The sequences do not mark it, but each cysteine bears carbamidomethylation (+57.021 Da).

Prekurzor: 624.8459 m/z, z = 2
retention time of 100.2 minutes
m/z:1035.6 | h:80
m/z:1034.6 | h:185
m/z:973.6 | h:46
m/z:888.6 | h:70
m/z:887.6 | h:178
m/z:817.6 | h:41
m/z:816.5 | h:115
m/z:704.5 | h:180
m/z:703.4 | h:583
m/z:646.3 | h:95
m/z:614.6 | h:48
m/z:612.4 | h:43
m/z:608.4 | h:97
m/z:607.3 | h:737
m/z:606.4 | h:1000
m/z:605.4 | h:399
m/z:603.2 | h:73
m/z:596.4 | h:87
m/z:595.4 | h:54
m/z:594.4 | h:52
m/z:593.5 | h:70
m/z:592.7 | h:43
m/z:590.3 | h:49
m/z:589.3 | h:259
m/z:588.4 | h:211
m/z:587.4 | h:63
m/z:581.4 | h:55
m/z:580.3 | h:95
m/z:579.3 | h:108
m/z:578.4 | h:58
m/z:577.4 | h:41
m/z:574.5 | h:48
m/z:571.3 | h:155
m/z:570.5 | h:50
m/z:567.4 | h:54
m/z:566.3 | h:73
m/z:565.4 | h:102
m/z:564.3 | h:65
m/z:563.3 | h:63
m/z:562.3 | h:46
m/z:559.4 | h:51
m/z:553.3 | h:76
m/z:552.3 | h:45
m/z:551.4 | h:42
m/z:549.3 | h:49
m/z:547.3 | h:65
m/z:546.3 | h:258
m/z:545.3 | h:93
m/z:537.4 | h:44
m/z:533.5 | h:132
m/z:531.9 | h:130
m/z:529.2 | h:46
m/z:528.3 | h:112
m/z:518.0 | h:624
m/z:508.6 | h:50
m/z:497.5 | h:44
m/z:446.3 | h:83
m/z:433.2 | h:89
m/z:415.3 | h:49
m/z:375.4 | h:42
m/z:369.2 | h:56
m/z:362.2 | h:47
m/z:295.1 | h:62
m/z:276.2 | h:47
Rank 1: TLM[Oxidation]ALGSLAVT[Formyl]K (probable, 90%)
Elemental formula: C54H97N13O18S
Monoisotopic mass: 1247.6795 Da
Precursor error: -1.8 ppm
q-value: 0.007
Protein match: Transgelin (TAGLN, Q01995)
Organism: Homo sapiens
Observed mass: 1247.677 Da
Order not fixed by the main ion series: T1-L2, T11-K12
Fragment matches: y_2 = 276.2 | y_3 = 375.4 | y_4 = 446.3 | y_5 = 559.4 | y_6 = 646.3 | y_7 = 703.4 | y_8 = 816.5 | y_9 = 887.6 | y_10 = 1034.6 | y_10++ = 518.0 | b_3 = 362.2 | b_4 = 433.2 | b_5 = 546.3 | b_10 = 973.6 | y_11-H2O++ = 565.4 | b_4-H2O = 415.3 | b_5-H2O = 528.3 | b_5-H2O isotope = 529.2 | b_5 isotope = 547.3 | y_7 isotope = 704.5 | y_8 isotope = 817.6 | y_9 isotope = 888.6 | y_10 isotope = 1035.6

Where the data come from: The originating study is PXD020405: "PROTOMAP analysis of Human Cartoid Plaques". Taxonomy: Homo sapiens. Sample conditions: material: carotid atherosclerotic plaque tissue; clinical group: carotid atherosclerosis; method: SDS-PAGE in-gel tryptic digest, label-free LC-MS/MS; fraction: gel band 21. Digestion of the proteins employed trypsin. Method used for fragmentation: CID. The fragment scans are low resolution (about ±0.5 m/z).